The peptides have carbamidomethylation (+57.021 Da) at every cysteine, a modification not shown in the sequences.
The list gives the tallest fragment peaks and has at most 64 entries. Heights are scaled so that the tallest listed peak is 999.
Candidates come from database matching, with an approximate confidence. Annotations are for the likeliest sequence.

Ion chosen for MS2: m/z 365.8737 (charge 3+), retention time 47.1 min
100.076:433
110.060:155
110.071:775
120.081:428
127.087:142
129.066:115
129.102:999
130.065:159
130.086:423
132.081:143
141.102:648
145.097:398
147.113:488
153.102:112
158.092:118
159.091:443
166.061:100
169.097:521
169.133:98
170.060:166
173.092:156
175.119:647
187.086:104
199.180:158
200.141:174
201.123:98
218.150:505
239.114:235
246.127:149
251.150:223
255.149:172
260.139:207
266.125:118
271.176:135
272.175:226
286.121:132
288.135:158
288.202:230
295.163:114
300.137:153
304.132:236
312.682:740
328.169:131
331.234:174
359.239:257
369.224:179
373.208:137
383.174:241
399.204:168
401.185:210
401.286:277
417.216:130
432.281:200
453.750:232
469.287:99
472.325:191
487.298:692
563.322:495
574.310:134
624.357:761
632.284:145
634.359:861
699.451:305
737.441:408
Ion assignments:
175.119: y1 +R
288.202: y2 +L
359.239: y3 +A
487.298: y4 +Q
624.357: y5 +H
312.682: y5^2
737.441: y6 +L
369.224: y6^2
173.092: b2 +AT
158.092: y1-NH3
271.176: y2-NH3
469.287: y4-H2O
453.750: y7-NH3^2
145.097: a2
110.071: imm H
159.091: imm W
Candidate peptides:
* ATWLHQALR (confidence 0.99)
Formula: C50H78N16O12; Calculated monoisotopic mass: 1094.5985 Da; Bonds covered: 7 of 8; Protein match: C-terminal-binding protein 1 (CTBP1, Q13363); Precursor neutral mass: 1094.599 Da; Order not fixed by the main ion series: A1-T2

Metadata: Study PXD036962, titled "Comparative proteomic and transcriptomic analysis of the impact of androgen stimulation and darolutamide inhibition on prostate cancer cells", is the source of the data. The sample analysed here came from Homo sapiens. Conditions of this sample: strain: VCaP; material: prostate cancer cell line. Enzyme used for proteolysis: trypsin. Mass spectrometer: Q Exactive Plus. Fragmentation method: HCD.